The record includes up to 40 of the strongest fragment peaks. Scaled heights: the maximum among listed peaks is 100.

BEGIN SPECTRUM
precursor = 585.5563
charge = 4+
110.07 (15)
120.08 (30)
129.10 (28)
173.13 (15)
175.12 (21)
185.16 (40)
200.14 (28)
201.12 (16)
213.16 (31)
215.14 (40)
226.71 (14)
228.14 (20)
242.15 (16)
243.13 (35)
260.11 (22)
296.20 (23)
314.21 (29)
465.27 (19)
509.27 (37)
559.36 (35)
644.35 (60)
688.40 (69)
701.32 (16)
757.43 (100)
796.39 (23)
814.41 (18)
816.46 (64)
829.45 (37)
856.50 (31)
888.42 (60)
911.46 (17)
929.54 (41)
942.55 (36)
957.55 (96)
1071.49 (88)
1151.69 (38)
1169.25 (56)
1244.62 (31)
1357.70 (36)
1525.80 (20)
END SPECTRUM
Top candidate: FLHSESLPALDLKPGEGASGASR
Estimated confidence: 0.90
Could also be: -
Modified residues: none | Formula: C102H163N29O34 | Mass error: +1.9 ppm | Protein match: RB1-inducible coiled-coil protein 1 (RB1CC1, Q8TDY2) | Location: 1529-1551 | Termini: one end was not made by the enzyme
Fragment assignments:
- 110.07: Imm-H
- 120.08: Imm-F
- 175.12: y1
- 243.13: b4^2+
- 509.27: y16^3+
- 701.32: b6
- 796.39: b7-18
- 814.41: b7
- 888.42: y10
- 911.46: b8
- 1244.62: y13
- 1357.70: y14
- 1525.80: y16

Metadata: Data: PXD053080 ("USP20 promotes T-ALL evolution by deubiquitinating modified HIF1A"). Species of origin: Homo sapiens. Recorded for this sample: material: cell lysate immunoprecipitate; genotype: USP20-Flag overexpression; treatment: control IgG pull-down. Proteins were subjected to digestion with trypsin. Spectrometer: Orbitrap Exploris 480. Charge deconvolution was applied to those fragments whose charge was readable.